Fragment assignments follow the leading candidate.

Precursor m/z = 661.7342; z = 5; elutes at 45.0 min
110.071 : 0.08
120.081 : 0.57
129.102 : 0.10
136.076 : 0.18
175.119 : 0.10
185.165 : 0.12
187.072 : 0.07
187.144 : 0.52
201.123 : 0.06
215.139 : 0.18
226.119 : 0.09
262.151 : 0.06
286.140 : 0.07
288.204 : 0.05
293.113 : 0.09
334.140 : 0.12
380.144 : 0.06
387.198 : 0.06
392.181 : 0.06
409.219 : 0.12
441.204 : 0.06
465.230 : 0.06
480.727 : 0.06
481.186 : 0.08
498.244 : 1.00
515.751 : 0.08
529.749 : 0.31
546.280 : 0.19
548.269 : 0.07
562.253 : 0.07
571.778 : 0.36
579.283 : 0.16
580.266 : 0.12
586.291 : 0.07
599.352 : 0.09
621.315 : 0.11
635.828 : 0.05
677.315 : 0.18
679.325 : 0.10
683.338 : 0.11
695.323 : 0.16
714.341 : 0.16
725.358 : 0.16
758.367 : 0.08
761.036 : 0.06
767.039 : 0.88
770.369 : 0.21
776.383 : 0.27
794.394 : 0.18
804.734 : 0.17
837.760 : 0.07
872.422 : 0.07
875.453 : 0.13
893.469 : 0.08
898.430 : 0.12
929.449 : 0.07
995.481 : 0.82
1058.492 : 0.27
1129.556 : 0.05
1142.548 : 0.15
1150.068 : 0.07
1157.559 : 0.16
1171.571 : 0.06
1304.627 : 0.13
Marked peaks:
ion	m/z
y1 +R	175.119
y2 +S	262.151
y3 +F	409.219
y4 +H	546.280
y5 +H	683.338
y6 +S	770.369
y7 +Q	898.430
y8 +P	995.481
y8++	498.244
y9 +F	1142.548
y9++	571.778
y10++ +V	621.315
y12++ +GE	714.341
y19+++	767.039
y20+++ +I	804.734
y21+++ +V	837.760
b2 +TL	215.139
b6	695.323
b7 +V	794.394
b8 +V	893.469
y7-NH3++	441.204
b5-H2O	548.269
b6-H2O	677.315
b7-H2O	776.383
b8-H2O	875.453
a2	187.144
internal GE	187.072
internal PQ	226.119
internal GEV	286.140
internal YE	293.113
internal EFG	334.140
internal SYE	380.144
internal YEV	392.181
internal PERVNE	725.358
immonium H	110.071
immonium F	120.081
immonium Y	136.076
Likeliest peptide: TLTSYEVVIPERVNEFGEVFPQSHHFSR, 0.99
Mods: none
Chemical formula: C150H222N40O45
Theoretical neutral mass: 3303.6313 Da
Stretches of unproven order: T1-L2, T3-E6, P10-F16, G17-E18

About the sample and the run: Sample conditions: run type: standard. Ion dissociation was performed by HCD. The sample consists of synthetic peptides.